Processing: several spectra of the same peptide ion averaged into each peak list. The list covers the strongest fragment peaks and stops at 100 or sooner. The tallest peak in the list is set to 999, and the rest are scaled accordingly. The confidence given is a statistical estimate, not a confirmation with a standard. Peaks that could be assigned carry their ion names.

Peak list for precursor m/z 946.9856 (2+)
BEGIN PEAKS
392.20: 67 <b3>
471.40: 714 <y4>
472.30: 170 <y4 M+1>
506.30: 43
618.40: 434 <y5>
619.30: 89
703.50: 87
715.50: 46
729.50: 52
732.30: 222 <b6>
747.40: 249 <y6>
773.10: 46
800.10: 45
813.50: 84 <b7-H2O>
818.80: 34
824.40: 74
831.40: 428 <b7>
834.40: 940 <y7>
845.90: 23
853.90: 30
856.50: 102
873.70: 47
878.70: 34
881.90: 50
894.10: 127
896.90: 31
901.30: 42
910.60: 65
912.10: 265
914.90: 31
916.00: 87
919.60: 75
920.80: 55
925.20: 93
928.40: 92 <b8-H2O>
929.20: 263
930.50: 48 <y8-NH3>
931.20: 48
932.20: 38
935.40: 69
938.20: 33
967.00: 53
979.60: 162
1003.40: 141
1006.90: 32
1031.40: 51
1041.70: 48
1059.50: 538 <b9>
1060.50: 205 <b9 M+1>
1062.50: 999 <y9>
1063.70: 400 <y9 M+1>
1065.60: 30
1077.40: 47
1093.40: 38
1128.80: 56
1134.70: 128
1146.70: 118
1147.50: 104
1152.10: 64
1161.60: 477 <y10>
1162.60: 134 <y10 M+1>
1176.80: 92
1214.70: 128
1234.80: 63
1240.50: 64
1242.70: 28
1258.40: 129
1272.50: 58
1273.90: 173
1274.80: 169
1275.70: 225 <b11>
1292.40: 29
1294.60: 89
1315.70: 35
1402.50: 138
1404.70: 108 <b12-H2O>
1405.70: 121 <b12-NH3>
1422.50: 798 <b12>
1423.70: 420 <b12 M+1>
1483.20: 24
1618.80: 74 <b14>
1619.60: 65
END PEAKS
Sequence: FEDVQLVDISEFPVQK
Posterior probability: 99%
Other contenders: none in contention
Chemical formula: C87H133N19O28
Calculated monoisotopic mass: 1891.9567 Da
Bond coverage: 8 of 15
Protein: CTO1 family protein C17G9.12c (SPBC17G9.12c, Q9UUE0)
Residues: 236-251
Residues whose order the peaks leave open: F1-D3, V4-L6, D8-I9, P13-V14, Q15-K16

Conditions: The biological source of the sample is Schizosaccharomyces pombe. The technique used to fragment the peptides was CID. Fragments were measured at unit resolution, so match them within 0.5 m/z.